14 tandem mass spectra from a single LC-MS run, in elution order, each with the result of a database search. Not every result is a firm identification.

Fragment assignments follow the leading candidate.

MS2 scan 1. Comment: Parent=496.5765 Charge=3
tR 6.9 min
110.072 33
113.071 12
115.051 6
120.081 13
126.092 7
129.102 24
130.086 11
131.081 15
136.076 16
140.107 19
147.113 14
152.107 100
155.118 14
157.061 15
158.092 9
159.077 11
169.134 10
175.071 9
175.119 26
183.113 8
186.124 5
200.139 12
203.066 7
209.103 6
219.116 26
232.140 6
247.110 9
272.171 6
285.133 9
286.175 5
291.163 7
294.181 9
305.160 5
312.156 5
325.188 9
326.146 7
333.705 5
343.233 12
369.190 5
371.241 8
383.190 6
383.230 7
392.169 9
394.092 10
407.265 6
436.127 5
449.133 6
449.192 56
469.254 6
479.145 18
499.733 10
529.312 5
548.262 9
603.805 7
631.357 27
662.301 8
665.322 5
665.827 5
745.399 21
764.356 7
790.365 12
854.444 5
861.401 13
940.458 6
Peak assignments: no ion series assigned
Likeliest peptide: none found

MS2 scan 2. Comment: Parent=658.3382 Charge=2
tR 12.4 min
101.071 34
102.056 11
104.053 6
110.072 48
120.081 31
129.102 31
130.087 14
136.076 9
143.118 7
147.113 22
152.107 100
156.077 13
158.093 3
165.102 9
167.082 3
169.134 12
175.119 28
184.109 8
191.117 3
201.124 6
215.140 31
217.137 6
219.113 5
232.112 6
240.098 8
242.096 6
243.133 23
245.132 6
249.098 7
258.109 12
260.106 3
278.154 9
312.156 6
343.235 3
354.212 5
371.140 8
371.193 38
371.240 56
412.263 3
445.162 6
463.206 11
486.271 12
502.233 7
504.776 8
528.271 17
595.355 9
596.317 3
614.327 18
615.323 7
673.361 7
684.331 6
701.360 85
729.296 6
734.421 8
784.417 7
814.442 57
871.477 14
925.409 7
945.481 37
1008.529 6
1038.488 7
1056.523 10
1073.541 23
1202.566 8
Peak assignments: y1 at 175.119 | y2 at 371.240 | y3 at 486.271 | y4 at 614.327 | y5 at 701.360 | y6 at 814.442 | y7 at 945.481 | y8 at 1073.541 | b2 at 243.133 | b3 at 371.193 | b4 at 502.233 | b5 at 615.323 | y1-NH3 at 158.093 | y2-NH3 at 354.212 | y4-H2O at 596.317 | y8-NH3 at 1056.523 | y8-H2O^2 at 528.271 | a2 at 215.140 | int(LS) at 201.124 | int(ML-CO) at 217.137 | int(QM-CO) at 232.112 | int(EQ-H2O) at 240.098 | int(ML) at 245.132 | int(EQ) at 258.109 | int(QM) at 260.106 | int(DK(cr)) at 312.156 | Q immonium at 101.071 | E immonium at 102.056 | M immonium at 104.053
Likeliest peptide: IEQMLSQDK(cr)R
Probability correct: 99%
Protein: Glutamine--fructose-6-phosphate aminotransferase [isomerizing] (glmS, Q8XEG2)
Residues the ladder does not order: I1-E2

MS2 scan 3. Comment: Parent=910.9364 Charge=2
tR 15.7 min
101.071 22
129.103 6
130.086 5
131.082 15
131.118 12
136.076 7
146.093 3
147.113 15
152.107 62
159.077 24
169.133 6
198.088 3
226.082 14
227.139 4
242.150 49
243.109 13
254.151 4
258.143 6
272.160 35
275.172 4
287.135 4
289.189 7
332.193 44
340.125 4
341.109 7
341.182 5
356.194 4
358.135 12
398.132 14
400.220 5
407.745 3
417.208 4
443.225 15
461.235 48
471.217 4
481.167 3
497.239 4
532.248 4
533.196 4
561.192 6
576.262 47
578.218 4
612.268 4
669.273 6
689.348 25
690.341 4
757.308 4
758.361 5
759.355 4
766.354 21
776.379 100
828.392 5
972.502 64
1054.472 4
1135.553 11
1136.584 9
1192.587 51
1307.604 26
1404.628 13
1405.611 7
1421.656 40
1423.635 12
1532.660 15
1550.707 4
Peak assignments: no ion series assigned
Likeliest peptide: unidentified

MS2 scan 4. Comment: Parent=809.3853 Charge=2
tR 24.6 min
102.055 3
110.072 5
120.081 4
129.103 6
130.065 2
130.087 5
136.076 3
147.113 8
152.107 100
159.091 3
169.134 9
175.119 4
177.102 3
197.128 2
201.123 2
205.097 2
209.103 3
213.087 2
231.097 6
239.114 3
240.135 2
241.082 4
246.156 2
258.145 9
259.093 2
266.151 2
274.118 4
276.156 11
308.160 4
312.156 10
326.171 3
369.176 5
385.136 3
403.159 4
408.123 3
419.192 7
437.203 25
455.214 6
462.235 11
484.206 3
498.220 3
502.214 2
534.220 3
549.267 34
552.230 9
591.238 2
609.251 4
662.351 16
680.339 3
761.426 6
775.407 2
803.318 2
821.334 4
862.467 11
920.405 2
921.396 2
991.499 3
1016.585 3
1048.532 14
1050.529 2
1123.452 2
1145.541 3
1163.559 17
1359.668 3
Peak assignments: y1 at 147.113 | y2 at 276.156 | y3 at 462.235 | y4 at 549.267 | y5 at 662.351 | y6 at 761.426 | y7 at 862.467 | y9 at 1048.532 | y10 at 1163.559 | y11^2 at 680.339 | b2 at 259.093 | b3 at 455.214 | y1-H2O at 129.103 | y1-NH3 at 130.087 | y2-H2O at 258.145 | y10-H2O at 1145.541 | b2-H2O at 241.082 | b3-H2O at 437.203 | b4-H2O at 552.230 | b5-H2O at 609.251 | a1 at 102.055 | a2 at 231.097 | int(TV) at 201.123 | int(SW) at 274.118 | int(EK(cr)-H2O) at 308.160 | int(K(cr)D) at 312.156 | int(EK(cr)) at 326.171 | int(K(cr)DG) at 369.176 | int(SWE) at 403.159 | int(EK(cr)DG) at 498.220 | W immonium at 159.091
Likeliest peptide: EEK(cr)DGETVISWEK
Probability correct: 99%
Protein: Chaperone protein HtpG (htpG, P0A6Z5)
Residues the ladder does not order: G5-E6

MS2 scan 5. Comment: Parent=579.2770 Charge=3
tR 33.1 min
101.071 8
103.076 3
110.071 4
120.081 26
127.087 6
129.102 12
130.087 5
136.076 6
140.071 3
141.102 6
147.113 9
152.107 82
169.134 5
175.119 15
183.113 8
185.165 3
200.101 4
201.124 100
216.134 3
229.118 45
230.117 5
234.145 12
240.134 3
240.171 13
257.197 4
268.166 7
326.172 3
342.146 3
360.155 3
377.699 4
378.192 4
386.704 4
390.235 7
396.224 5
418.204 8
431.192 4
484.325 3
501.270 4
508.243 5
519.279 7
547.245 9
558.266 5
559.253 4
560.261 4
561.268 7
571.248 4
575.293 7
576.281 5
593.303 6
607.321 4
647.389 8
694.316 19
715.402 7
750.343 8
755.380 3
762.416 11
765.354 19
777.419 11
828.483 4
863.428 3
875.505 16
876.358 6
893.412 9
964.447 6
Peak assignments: no ion series assigned
Likeliest peptide: no peptide assigned

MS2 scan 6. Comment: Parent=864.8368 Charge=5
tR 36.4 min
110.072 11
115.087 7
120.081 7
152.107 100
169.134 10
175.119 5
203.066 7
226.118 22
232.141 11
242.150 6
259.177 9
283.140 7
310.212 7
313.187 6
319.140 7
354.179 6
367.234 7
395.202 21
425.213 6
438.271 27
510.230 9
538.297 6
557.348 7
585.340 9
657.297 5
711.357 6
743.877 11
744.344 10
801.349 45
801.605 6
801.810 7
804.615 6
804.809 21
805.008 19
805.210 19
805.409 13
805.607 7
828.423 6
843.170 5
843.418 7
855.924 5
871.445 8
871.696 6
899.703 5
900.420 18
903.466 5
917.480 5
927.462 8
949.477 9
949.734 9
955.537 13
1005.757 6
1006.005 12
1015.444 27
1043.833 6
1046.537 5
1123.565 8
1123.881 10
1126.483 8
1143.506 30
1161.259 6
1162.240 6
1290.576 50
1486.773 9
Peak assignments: no ion series assigned
Likeliest peptide: unidentified

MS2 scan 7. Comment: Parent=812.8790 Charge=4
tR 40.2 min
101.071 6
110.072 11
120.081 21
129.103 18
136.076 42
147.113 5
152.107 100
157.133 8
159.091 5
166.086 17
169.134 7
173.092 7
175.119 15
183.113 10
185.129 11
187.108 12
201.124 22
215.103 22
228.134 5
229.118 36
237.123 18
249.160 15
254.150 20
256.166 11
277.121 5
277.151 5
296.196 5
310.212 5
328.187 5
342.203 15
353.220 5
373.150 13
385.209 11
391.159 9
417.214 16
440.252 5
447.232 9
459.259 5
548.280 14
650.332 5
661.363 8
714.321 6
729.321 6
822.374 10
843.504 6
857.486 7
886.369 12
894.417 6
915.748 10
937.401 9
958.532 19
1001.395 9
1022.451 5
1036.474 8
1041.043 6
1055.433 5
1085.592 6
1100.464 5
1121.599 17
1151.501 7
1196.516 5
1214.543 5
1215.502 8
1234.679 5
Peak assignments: y1 at 175.119 | y5 at 714.321 | y7 at 886.369 | y8 at 1001.395 | y9 at 1100.464 | y10 at 1215.502 | y12^2 at 729.321 | y20^2 at 1196.516 | b2 at 229.118 | b3 at 342.203 | b7 at 857.486 | y5-CH4SO at 650.332 | y7-CH4SO at 822.374 | y8-CH4SO at 937.401 | y9-CH4SO at 1036.474 | y10-CH4SO at 1151.501 | a2 at 201.124 | int(GK(cr)V) at 353.220 | int(VDGL) at 385.209 | int(YGK(cr)) at 417.214 | Q immonium at 101.071 | H immonium at 110.072 | F immonium at 120.081 | Y immonium at 136.076
Likeliest peptide: LDLYGK(cr)VDGLHYFSDNKDVDGDQTYM(ox)R
Probability correct: 90%
Protein: Outer membrane porin C (ompC, P06996)
Residues the ladder does not order: L1-D2, Y4-V7, D8-D15, N16-K17, G21-D22, Q23-M26

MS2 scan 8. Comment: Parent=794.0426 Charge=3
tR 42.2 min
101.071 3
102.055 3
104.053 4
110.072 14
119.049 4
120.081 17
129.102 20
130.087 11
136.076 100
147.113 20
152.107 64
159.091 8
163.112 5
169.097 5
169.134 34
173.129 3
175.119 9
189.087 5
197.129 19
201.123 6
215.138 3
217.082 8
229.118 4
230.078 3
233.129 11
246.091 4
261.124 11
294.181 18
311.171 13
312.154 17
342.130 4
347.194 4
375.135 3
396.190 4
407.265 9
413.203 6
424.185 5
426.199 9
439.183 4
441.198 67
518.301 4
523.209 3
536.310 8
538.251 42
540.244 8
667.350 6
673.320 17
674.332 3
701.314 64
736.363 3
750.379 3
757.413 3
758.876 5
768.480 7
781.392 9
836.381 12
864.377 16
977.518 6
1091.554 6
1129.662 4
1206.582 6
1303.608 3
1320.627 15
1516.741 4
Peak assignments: no ion series assigned
Likeliest peptide: unknown

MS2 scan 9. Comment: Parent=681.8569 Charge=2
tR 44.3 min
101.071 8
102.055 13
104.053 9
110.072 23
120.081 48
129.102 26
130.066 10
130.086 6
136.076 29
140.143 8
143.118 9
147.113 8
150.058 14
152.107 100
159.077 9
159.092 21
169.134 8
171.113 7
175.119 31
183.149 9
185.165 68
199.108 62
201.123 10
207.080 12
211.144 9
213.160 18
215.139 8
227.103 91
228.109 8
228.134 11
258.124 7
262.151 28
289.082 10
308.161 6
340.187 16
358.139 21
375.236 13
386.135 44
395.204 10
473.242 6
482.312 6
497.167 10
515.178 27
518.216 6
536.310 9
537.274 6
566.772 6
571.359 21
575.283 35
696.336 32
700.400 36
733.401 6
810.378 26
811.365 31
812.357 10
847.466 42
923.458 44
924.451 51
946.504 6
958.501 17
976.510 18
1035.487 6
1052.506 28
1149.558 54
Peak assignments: no ion series assigned
Likeliest peptide: unassigned

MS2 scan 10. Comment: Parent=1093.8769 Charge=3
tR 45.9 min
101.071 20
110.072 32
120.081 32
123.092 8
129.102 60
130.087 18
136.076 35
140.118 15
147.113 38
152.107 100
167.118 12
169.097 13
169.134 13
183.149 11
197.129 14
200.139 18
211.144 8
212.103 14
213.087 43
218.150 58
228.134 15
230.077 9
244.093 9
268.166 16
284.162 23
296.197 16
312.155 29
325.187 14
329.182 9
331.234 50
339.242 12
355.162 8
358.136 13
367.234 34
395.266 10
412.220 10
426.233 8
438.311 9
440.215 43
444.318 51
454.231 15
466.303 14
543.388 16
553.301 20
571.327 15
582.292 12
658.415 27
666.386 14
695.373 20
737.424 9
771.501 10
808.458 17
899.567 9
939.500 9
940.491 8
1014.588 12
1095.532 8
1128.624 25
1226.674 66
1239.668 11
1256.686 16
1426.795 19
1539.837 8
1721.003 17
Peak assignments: y1 at 147.113 | y2 at 218.150 | y3 at 331.234 | y4 at 444.318 | y5 at 543.388 | y6 at 658.415 | y7 at 771.501 | y9 at 1014.588 | y10 at 1128.624 | y11 at 1256.686 | y13 at 1539.837 | b4 at 355.162 | b5 at 454.231 | b6 at 582.292 | b7 at 695.373 | b8 at 808.458 | b9 at 939.500 | y1-H2O at 129.102 | y1-NH3 at 130.087 | y2-H2O at 200.139 | y11-NH3 at 1239.668 | a5 at 426.233 | int(PDV) at 312.155 | int(QND) at 358.136 | int(QSK(cr)) at 412.220 | int(PDVQ) at 440.215 | int(PDVQL) at 553.301 | int(PDVQLL) at 666.386 | Q immonium at 101.071
Likeliest peptide: AAPDVQLLMNDSQNDQSK(cr)QNDQIDVLLAK
Probability correct: 99%
Protein: D-galactose/methyl-galactoside binding periplasmic protein MglB (mglB, P0AEE5)
Residues the ladder does not order: A1-D4, N10-Q16, S17-K18, D21-Q22

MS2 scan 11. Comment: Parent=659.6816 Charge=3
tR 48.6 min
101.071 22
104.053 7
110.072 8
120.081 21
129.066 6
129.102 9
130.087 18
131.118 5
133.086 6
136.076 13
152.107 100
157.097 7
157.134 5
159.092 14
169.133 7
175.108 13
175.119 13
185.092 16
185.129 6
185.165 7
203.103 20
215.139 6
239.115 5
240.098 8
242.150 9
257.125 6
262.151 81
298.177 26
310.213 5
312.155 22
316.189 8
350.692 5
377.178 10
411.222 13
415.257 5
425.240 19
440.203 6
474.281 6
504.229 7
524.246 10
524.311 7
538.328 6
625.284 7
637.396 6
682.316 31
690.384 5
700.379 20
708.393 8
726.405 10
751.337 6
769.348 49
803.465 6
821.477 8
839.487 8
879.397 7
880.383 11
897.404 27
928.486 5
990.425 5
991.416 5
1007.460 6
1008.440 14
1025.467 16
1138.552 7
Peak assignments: y1 at 175.119 | y2 at 262.151 | y3 at 377.178 | y4 at 524.246 | y6 at 682.316 | y7 at 769.348 | y8 at 897.404 | y9 at 1025.467 | y10 at 1138.552 | b2 at 203.103 | b3 at 316.189 | b4 at 415.257 | b6 at 726.405 | b7 at 839.487 | y7-H2O at 751.337 | y8-H2O at 879.397 | y8-NH3 at 880.383 | y8-H2O^2 at 440.203 | y9-H2O at 1007.460 | y9-NH3 at 1008.440 | y9-H2O^2 at 504.229 | b2-H2O at 185.092 | b3-H2O at 298.177 | b6-H2O at 708.393 | b7-H2O at 821.477 | a2 at 175.108 | int(TL) at 215.139 | int(LQ) at 242.150 | int(QQ) at 257.125 | int(K(cr)L) at 310.213 | int(DK(cr)) at 312.155 | int(VDK(cr)) at 411.222 | int(DK(cr)L) at 425.240 | int(LVDK(cr)) at 524.311 | int(DK(cr)LL) at 538.328 | Q immonium at 101.071 | F immonium at 120.081
Likeliest peptide: TTLVDK(cr)LLQQSGTFDSR
Probability correct: 99%
Protein: Large ribosomal subunit assembly factor BipA (bipA, P0A3B3)
Residues the ladder does not order: D5-K6, G12-T13

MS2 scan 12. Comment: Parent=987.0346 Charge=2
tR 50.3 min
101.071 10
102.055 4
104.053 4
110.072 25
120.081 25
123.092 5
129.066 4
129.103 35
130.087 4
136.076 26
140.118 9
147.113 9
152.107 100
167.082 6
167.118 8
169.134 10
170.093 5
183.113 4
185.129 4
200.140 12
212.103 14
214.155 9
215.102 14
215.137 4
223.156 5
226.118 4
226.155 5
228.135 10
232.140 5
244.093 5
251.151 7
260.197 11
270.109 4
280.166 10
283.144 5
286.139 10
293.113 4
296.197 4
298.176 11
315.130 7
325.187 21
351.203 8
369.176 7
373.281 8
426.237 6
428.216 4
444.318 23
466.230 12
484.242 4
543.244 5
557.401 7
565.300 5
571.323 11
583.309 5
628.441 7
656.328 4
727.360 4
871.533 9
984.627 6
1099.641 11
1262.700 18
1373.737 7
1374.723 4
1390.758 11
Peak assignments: y1 at 147.113 | y2 at 260.197 | y3 at 373.281 | y4 at 444.318 | y5 at 557.401 | y6 at 628.441 | y8 at 871.533 | y10 at 1099.641 | y11 at 1262.700 | y12 at 1390.758 | b2 at 215.102 | b3 at 286.139 | b5 at 583.309 | y1-H2O at 129.103 | y1-NH3 at 130.087 | y12-NH3 at 1373.737 | b4-H2O at 369.176 | b5-H2O at 565.300 | int(NEA) at 315.130 | int(TK(cr)Q) at 426.237 | int(INEA) at 428.216 | int(DATK(cr)) at 484.242 | Q immonium at 101.071 | E immonium at 102.055 | Y immonium at 136.076
Likeliest peptide: VDATK(cr)QYDINEAIALLK
Probability correct: 99%
Protein: Large ribosomal subunit protein uL1 (rplA, P0A7L2)
Residues the ladder does not order: V1-D2, T4-K5, D8-I9, N10-E11

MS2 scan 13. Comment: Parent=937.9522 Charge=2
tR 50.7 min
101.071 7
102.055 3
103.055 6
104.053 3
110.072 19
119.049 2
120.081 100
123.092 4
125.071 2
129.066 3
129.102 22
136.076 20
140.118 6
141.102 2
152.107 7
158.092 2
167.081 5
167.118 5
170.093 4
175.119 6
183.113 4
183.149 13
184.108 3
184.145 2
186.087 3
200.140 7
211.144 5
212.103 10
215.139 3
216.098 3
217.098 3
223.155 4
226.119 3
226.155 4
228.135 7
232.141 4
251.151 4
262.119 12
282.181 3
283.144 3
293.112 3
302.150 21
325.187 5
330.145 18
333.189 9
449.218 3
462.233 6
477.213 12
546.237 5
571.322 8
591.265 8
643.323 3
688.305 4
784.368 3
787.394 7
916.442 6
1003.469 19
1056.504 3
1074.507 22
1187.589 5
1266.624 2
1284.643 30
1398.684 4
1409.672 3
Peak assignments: no ion series assigned
Likeliest peptide: no confident match

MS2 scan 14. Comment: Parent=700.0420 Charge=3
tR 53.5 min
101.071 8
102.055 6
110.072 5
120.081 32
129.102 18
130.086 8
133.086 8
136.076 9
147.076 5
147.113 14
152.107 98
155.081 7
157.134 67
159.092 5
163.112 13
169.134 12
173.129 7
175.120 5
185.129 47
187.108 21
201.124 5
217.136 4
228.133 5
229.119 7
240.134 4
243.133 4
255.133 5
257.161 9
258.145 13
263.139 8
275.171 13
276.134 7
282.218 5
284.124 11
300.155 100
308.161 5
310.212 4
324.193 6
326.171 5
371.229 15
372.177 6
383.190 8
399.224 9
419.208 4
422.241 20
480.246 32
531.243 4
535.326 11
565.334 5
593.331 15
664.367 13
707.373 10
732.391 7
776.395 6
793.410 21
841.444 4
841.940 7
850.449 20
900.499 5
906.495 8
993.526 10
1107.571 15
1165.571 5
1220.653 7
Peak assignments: y1 at 147.113 | y2 at 275.171 | y3 at 422.241 | y4 at 535.326 | y5 at 664.367 | y6 at 793.410 | y7 at 906.495 | y8 at 993.526 | y9 at 1107.571 | y10 at 1220.653 | y14^2 at 850.449 | b2 at 185.129 | b3 at 300.155 | b4 at 399.224 | y1-H2O at 129.102 | y1-NH3 at 130.086 | y2-H2O at 257.161 | y2-NH3 at 258.145 | y14-H2O^2 at 841.444 | y14-NH3^2 at 841.940 | a2 at 157.134 | a4 at 371.229 | int(PG) at 155.081 | int(SL-CO) at 173.129 | int(SL) at 201.124 | int(LN) at 228.133 | int(ID) at 229.119 | int(LE) at 243.133 | int(FQ) at 276.134 | int(K(cr)L-CO) at 282.218 | int(PGE) at 284.124 | int(EK(cr)-H2O) at 308.161 | int(K(cr)L) at 310.212 | int(EK(cr)) at 326.171 | int(LEE) at 372.177 | int(GEK(cr)) at 383.190 | int(PGEK(cr)) at 480.246 | int(PGEK(cr)L) at 593.331 | int(PGEK(cr)LN) at 707.373 | Q immonium at 101.071 | E immonium at 102.055 | F immonium at 120.081
Likeliest peptide: AIDVPGEK(cr)LNSLEELFQK
Probability correct: 99%
Protein: Bacterial non-heme ferritin-like protein (ftnB, P0A9A4)
Residues the ladder does not order: A1-I2, P5-K8

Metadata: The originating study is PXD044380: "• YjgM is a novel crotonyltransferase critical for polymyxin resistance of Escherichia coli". The sample comes from Escherichia coli. Experimental condition: material: whole-cell protein; genotype: wild type; extract: crotonyl-lysine peptide enrichment. The enzyme used for digestion was trypsin. Recorded with HCD fragmentation (instrument: Q Exactive).